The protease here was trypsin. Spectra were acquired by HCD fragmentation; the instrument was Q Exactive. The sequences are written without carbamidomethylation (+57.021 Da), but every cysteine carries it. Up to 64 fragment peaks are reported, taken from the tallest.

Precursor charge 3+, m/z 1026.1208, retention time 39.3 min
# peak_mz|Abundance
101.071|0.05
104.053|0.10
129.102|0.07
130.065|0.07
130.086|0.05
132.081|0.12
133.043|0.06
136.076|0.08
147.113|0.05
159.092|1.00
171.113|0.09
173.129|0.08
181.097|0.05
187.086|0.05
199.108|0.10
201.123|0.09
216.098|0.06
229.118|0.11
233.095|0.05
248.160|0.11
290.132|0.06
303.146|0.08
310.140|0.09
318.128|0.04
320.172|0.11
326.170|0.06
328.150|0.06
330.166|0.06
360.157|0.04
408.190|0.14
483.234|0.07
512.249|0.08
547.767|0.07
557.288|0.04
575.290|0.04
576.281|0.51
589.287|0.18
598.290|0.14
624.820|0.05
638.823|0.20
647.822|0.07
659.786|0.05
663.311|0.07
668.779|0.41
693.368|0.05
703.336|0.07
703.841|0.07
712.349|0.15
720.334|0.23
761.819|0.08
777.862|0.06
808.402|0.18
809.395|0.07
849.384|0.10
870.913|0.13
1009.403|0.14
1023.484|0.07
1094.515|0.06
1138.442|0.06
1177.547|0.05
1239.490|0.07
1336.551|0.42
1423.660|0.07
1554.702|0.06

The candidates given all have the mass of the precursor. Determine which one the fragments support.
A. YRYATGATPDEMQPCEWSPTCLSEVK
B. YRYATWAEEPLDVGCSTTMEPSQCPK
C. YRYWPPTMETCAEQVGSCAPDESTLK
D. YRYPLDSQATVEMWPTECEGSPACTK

Option: D; peptide: YRYPLDSQATVEMWPTECEGSPACTK. Matched b and y ions stand at 4 for A, 3 for B, 4 for C and 28 for D.

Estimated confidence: 0.99
Assignments:
101.071 Q immonium
104.053 M immonium
129.102 y1-H2O+
130.086 y1-NH3+
133.043 C(cam) immonium
136.076 Y immonium
147.113 y1+
159.092 W immonium
171.113 int. PT-CO
173.129 int. TV-CO
181.097 int. PT-H2O
199.108 int. PT
201.123 int. TV
216.098 int. SQ
229.118 int. LD
248.160 y2+
290.132 int. MW-CO
303.146 b2-NH3+
310.140 int. PTE-H2O
318.128 int. MW
320.172 b2+
326.170 int. PLD
328.150 int. PTE
330.166 int. TVE
360.157 int. VEM
408.190 y3+
483.234 b3+
512.249 b8++
547.767 b9++
576.281 y5+
589.287 b10-H2O++
598.290 b10++
638.823 b11-H2O++
647.822 b11++
659.786 y12-H2O++
663.311 y6+
668.779 y12++
693.368 b5+
703.336 b12-H2O++
703.841 b12-NH3++
712.349 b12++
720.334 y7+
761.819 y13++
777.862 b13++
808.402 b6+
849.384 y8+
870.913 b14++
1009.403 y9+
1023.484 b8+
1094.515 b9+
1138.442 y10+
1177.547 b10-H2O+
1239.490 y11+
1336.551 y12+
1423.660 b12+
1554.702 b13+